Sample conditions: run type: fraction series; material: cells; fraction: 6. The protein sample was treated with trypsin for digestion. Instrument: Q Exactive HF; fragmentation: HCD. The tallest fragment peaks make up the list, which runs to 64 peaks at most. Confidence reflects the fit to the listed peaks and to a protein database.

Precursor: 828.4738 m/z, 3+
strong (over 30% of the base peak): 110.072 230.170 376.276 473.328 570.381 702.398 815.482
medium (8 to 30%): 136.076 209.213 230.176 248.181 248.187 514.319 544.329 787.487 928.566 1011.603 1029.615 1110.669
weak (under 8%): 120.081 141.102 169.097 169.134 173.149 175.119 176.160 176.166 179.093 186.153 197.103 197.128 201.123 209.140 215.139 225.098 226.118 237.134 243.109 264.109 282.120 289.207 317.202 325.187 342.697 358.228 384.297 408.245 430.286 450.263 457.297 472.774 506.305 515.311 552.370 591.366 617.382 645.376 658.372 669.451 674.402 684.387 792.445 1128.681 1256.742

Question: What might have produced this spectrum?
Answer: [+229.1629]-SLNTGIITVQNYGSHVPPK[+229.1629]
Estimated probability: 99%

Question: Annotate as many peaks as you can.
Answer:
Imm-H	110.072
Imm-Y	136.076
internal-VP-CO	169.134
internal-SH-CO	197.103
internal-VP	197.128
internal-TV	201.123
internal-HV-CO	209.140
internal-IT	215.139
internal-SH	225.098
whole tag	230.170
internal-HV	237.134
internal-QN	243.109
internal-GSH-H2O	264.109
internal-GSH	282.120
a1	289.207
b1	317.202
y1	376.276
b2	430.286
y2	473.328
b3	544.329
y3-H2O	552.370
y3	570.381
a4	617.382
b4	645.376
y4	669.451
a5	674.402
b5-H2O	684.387
b5	702.398
a6	787.487
b6	815.482
b7	928.566
b8-H2O	1011.603
b8	1029.615
b9-H2O	1110.669
b9	1128.681
b10	1256.742

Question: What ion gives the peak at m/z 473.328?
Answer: The ion y2 accounts for m/z 473.328: the last 2 residues (PK), charge 1+.

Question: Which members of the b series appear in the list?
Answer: b1, b2, b3, b4, b5, b6, b7, b8, b9 and b10.

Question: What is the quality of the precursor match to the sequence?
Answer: Calculated m/z: 828.4723; error: +1.9 ppm.